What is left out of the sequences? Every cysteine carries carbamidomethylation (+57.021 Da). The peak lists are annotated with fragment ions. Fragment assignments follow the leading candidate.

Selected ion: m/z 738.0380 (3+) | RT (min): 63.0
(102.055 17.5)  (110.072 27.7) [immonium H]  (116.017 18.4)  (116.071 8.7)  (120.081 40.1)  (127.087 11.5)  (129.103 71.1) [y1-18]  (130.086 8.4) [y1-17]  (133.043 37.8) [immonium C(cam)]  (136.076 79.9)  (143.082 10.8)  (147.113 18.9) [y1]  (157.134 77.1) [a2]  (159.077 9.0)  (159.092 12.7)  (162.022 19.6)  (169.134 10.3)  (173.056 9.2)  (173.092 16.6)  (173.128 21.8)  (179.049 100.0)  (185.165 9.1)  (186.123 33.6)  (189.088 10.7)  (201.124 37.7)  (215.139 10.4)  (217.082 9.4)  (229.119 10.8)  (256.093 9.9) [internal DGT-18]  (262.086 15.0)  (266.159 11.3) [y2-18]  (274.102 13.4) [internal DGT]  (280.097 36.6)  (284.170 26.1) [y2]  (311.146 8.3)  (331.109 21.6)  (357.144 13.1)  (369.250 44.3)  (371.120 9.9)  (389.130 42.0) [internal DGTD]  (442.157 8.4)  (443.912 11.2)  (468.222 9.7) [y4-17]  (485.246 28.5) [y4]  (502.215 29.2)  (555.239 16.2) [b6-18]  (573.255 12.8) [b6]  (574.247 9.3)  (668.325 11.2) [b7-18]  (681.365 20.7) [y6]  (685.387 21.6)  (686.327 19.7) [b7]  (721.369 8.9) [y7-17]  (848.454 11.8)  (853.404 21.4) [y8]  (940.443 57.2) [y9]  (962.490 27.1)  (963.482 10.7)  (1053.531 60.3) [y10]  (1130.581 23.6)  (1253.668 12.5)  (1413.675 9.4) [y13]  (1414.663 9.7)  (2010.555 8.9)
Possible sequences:
1. IADGTDIICTVLSDGPVSNHK, 99%
Mods: only the fixed ones | Molecular formula: C93H154N26O34S | Calculated mass: 2211.0841 Da | Intensity explained: 42% | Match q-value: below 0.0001 | Protein: Pyruvate kinase (HMPREF9195_00293, A0AA87NN21) | Location: 135-155

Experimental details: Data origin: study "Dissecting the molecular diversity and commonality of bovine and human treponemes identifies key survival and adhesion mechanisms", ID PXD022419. Recorded for this sample: material: cell pellet. The digesting enzyme was trypsin. The experiment used Q Exactive as its mass spectrometer.